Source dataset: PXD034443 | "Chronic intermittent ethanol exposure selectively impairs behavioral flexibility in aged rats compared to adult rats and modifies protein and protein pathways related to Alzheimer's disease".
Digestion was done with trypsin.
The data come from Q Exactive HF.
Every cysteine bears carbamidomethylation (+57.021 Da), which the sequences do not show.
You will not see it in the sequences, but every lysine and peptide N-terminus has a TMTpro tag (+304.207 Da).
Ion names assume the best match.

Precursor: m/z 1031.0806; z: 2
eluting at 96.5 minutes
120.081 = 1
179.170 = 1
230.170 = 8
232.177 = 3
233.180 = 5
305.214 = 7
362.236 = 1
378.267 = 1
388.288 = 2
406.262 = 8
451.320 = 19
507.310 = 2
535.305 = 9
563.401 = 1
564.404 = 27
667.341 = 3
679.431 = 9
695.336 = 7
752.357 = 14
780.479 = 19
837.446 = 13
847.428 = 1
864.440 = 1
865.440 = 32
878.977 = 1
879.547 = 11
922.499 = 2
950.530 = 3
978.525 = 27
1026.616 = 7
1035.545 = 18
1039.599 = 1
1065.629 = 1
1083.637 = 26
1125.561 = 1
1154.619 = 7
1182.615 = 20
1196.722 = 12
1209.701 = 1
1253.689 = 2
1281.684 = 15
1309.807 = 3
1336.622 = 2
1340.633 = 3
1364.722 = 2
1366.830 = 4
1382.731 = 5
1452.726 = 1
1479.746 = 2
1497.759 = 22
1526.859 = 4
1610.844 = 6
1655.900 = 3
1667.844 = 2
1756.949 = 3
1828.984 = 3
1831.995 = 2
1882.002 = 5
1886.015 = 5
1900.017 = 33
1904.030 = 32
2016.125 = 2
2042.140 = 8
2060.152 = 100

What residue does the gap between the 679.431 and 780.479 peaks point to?
The residue mass of threonine (T) is 101.048, which matches the gap of 101.048.

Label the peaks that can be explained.
120.081 imm F | 305.214 whole tag | 378.267 a1 | 406.262 b1 | 451.320 y1 | 507.310 a2 | 535.305 b2 | 564.404 y2 | 667.341 a3 | 679.431 y3 | 695.336 b3 | 752.357 b4 | 780.479 y4 | 837.446 a5 | 847.428 b5-H2O | 865.440 b5 | 879.547 y5 | 950.530 a6 | 978.525 b6 | 1026.616 y6 | 1035.545 b7 | 1065.629 y7-H2O | 1083.637 y7 | 1154.619 a8 | 1182.615 b8 | 1196.722 y8 | 1253.689 a9 | 1281.684 b9 | 1309.807 y9 | 1364.722 b10-H2O | 1366.830 y10 | 1382.731 b10 | 1479.746 b11-H2O | 1497.759 b11 | 1526.859 y11 | 1610.844 b12 | 1655.900 y12

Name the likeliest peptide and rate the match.
TECGLLGFVTDLK
Match probability: 99%

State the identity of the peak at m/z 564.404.
m/z 564.404 is identified as y2, representing the last 2 residues (LK), charge 1+.

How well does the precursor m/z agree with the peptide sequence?
Theoretical m/z = 1031.0809, thus error = -0.3 ppm.

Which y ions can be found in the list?
y1, y2, y3, y4, y5, y6, y7, y8, y9, y10, y11 and y12.

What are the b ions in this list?
b1, b2, b3, b4, b5, b6, b7, b8, b9, b10, b11 and b12.